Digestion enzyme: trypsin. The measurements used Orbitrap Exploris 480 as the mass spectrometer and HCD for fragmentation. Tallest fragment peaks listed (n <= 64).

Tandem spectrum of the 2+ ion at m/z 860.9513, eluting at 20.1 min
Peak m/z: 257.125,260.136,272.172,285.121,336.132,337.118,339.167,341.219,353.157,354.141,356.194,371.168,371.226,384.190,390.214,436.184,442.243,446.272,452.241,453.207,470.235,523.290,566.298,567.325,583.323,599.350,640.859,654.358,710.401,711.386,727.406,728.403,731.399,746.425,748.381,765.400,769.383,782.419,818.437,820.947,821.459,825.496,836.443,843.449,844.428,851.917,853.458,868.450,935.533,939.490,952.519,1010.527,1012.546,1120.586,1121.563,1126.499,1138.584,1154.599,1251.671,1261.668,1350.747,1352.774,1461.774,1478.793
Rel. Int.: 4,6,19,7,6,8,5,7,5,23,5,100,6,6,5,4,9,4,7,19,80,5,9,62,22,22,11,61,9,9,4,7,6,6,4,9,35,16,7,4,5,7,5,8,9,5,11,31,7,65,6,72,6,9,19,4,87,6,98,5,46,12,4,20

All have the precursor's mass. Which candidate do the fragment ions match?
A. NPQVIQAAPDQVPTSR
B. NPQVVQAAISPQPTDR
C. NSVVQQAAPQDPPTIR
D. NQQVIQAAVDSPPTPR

D, namely NQQVIQAAVDSPPTPR.

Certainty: very strong, 99%
Annotation:
* 257.125 = int(QQ)
* 272.172 = y2
* 341.219 = int(QVI)
* 353.157 = b3-18
* 354.141 = b3-17
* 356.194 = y3-17
* 371.168 = b3
* 442.243 = a4
* 453.207 = b4-17
* 470.235 = b4
* 566.298 = b5-17
* 567.325 = y5
* 583.323 = b5
* 654.358 = y6
* 711.386 = b6
* 731.399 = y14-17^2
* 765.400 = b7-17
* 769.383 = y7
* 782.419 = b7
* 836.443 = b8-17
* 853.458 = b8
* 868.450 = y8
* 939.490 = y9
* 952.519 = b9
* 1010.527 = y10
* 1120.586 = y11-18
* 1121.563 = y11-17
* 1138.584 = y11
* 1154.599 = b11
* 1251.671 = y12
* 1350.747 = y13
* 1461.774 = y14-17
* 1478.793 = y14